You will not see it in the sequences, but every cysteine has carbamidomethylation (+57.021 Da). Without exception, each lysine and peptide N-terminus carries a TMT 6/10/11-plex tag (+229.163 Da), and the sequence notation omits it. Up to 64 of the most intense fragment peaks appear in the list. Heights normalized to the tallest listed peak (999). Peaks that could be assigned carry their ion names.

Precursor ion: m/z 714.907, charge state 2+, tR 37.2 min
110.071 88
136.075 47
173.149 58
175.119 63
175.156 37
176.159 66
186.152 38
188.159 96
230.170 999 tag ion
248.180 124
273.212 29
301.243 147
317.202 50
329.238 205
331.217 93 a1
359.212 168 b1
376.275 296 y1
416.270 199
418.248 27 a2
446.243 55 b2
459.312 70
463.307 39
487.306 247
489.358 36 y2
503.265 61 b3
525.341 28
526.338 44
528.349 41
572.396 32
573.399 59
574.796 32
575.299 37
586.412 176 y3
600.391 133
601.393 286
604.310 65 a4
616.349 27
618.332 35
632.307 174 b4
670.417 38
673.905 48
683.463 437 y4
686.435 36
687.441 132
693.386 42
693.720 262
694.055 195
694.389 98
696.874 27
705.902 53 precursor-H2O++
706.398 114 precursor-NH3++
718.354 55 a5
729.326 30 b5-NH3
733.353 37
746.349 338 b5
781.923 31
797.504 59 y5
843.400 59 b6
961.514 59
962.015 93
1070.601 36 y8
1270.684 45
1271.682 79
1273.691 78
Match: ESGENPPLK - very strong
Mods: only the fixed ones
Molecular formula: C57[13C]8H107N13[15N]2O20
Theoretical neutral mass: 1427.8026 Da
Bond coverage: 8 of 8
Neutral mass: 1427.799 Da
Order not shown by the fragments: none

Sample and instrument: Taxonomy: Mus musculus. Proteins were digested with trypsin. Mass spectrometer: Q Exactive Plus. Fragmentation method: HCD.